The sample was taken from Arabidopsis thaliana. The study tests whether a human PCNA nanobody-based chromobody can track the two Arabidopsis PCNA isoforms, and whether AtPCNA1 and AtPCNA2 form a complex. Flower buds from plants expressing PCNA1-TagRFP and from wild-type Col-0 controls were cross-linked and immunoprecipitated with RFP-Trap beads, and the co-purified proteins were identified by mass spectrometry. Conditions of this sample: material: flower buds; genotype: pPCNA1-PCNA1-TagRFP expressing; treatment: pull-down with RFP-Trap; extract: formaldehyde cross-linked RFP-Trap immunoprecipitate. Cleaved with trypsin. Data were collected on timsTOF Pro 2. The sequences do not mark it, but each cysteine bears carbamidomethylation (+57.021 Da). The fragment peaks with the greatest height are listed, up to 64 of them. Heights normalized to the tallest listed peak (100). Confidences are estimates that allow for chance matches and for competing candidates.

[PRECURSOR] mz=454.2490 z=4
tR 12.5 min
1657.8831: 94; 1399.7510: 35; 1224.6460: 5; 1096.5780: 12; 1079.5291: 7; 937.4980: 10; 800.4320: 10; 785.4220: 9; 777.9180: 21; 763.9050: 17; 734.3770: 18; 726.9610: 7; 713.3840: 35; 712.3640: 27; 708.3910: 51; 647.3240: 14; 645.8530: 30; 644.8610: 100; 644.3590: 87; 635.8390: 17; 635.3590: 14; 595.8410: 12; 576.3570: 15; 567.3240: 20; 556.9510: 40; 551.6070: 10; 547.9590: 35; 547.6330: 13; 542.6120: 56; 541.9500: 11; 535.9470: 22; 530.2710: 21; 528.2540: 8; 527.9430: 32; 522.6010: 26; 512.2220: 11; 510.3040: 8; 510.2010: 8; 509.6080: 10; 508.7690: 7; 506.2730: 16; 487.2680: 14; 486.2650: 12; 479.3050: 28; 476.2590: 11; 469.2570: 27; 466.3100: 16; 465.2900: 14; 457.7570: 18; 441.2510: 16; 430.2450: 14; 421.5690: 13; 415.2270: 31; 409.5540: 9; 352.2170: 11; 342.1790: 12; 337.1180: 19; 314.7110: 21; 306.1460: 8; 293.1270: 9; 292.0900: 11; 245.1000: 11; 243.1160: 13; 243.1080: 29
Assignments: 486.2650 [y(4)], 712.3640 [y(6) +PE], 937.4980 [y(8) +PK], 469.2570 [y(8) 2+], 595.8410 [y(10) 2+ +PR], 644.3590 [y(11) 2+ +P], 708.3910 [y(12) 2+ +Q], 1657.8831 [y(14) +NQ], 415.2270 [y(14) 4+], 713.3840 [b(13) 2+], 635.3590 [y(11)-H2O 2+], 635.8390 [y(11)-NH3 2+], 763.9050 [y(13)-NH3 2+], 342.1790 [internal-VNQ], 479.3050 [internal-PRPK], 576.3570 [internal-PPRPK], 644.8610 [y(11) 2+ M+1]
Putative peptide: GVNQQPPRPKPEPVDR
Confidence in the match: 99%
Cleavages seen: 8 of 15; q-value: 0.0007; Precursor neutral mass: 1812.967 Da; Order not shown by the fragments: G1-V2, N3-Q4, P7-R8, P9-K10, P11-E12, V14-R16